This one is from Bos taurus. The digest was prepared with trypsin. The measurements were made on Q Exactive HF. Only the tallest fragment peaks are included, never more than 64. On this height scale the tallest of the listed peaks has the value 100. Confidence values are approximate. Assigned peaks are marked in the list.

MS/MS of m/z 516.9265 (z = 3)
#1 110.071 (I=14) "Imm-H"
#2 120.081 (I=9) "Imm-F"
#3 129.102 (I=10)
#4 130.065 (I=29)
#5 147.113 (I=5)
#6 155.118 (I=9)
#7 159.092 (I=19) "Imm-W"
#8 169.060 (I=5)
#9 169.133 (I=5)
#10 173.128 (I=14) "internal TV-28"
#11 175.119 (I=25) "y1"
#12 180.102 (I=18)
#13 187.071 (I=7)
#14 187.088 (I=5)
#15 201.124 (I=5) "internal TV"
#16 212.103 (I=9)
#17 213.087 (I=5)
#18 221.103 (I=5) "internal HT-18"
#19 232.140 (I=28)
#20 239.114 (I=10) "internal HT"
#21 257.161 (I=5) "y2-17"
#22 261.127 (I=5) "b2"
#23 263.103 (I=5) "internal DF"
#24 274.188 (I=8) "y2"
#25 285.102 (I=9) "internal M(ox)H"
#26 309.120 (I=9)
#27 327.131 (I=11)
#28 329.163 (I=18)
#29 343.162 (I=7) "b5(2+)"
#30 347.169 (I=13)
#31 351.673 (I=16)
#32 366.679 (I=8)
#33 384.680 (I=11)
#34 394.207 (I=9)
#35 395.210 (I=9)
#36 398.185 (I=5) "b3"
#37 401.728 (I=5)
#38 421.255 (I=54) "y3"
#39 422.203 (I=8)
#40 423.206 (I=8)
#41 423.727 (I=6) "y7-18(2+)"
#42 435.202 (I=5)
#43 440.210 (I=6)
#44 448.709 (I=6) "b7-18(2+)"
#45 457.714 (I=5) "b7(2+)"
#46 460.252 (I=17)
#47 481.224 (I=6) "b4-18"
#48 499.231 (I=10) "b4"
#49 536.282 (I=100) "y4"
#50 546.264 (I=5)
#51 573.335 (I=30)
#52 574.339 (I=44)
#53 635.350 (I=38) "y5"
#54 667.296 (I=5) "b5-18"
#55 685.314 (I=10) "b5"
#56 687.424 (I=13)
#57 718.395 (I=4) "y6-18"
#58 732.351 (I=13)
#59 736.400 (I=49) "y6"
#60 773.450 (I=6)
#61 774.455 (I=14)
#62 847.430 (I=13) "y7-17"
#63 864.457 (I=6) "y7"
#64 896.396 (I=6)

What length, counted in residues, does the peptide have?
Peptide length = 12 residues.

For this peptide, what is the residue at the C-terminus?
Arginine, written R.

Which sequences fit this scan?
LM(ox)HTWQTVDFVR
Conf.: firm, 99%
Likely interfering peptide: EGASILLDGR/2 at m/z 515.78, with b2 187.07, y2 232.14, y3 347.17, y4 460.25, y5 573.34, y7 773.45